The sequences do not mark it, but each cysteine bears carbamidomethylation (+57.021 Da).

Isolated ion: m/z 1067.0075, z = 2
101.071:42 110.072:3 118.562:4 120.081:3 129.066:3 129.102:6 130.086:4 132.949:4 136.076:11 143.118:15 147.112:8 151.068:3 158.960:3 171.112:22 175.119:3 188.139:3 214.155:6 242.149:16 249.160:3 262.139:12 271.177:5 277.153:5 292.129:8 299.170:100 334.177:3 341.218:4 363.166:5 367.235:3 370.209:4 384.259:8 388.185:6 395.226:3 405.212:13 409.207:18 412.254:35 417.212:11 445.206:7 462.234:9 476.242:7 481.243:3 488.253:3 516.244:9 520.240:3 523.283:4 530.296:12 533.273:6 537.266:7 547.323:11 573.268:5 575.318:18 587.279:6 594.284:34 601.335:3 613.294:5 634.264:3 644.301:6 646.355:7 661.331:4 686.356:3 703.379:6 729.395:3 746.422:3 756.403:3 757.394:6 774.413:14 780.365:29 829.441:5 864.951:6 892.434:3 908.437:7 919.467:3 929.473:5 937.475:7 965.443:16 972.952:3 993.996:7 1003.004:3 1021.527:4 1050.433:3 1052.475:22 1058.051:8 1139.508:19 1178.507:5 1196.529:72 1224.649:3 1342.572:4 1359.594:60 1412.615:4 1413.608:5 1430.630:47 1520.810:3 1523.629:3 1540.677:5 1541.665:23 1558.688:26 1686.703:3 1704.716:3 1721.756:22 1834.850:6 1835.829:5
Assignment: GLQLYQAYGSSGQWGQFDK [almost certain, 99%]
Modifications: none; Chemical formula: C97H137N25O30; Calculated monoisotopic mass: 2131.9963 Da; Precursor mass error: +1.9 ppm; Share of listed intensity explained: 78%; Cleavages seen: 16 of 18; Precursor neutral mass: 2132.000 Da; Order not shown by the fragments: G1-L2, G12-Q13
Peak assignments: 101.071 immonium Q; 120.081 immonium F; 129.102 y1-H2O; 130.086 y1-NH3; 136.076 immonium Y; 143.118 a2; 147.112 y1; 171.112 b2; 214.155 LQ-CO internal; 242.149 LQ internal; 249.160 LY-CO internal; 262.139 y2; 271.177 a3; 277.153 LY internal; 292.129 YQ internal; 299.170 b3; 363.166 YQA internal; 384.259 a4; 395.226 b4-NH3; 405.212 QLY internal; 409.207 y3; 412.254 b4; 520.240 y4-NH3; 533.273 QLYQ internal; 537.266 y4; 547.323 a5; 575.318 b5; 594.284 y5; 686.356 b6-NH3; 703.379 b6; 746.422 a7; 756.403 b7-H2O; 774.413 b7; 780.365 y6; 919.467 b8-H2O; 937.475 b8; 965.443 y8; 972.952 y17-H2O++; 1052.475 y9; 1139.508 y10; 1196.529 y11; 1342.572 y12-NH3; 1359.594 y12; 1412.615 y13-H2O; 1413.608 y13-NH3; 1430.630 y13; 1540.677 y14-H2O; 1541.665 y14-NH3; 1558.688 y14; 1704.716 y15-NH3; 1721.756 y15

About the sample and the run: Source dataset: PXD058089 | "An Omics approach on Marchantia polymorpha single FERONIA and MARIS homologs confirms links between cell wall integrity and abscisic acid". Derived from Marchantia polymorpha. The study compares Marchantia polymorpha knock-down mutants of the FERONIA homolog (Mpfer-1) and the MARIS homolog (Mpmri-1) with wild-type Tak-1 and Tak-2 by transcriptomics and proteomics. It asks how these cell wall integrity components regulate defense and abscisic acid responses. Experimental condition: run type: fraction series; material: thallus with rhizoids; pooled conditions: Tak-1, Tak-2, Mpfer-1, Mpmri-1; extract: strong cation exchange fractionation; fraction: SCX fraction 7. Digested with trypsin. For these measurements the instrument was Q Exactive Plus and fragmentation was done by HCD.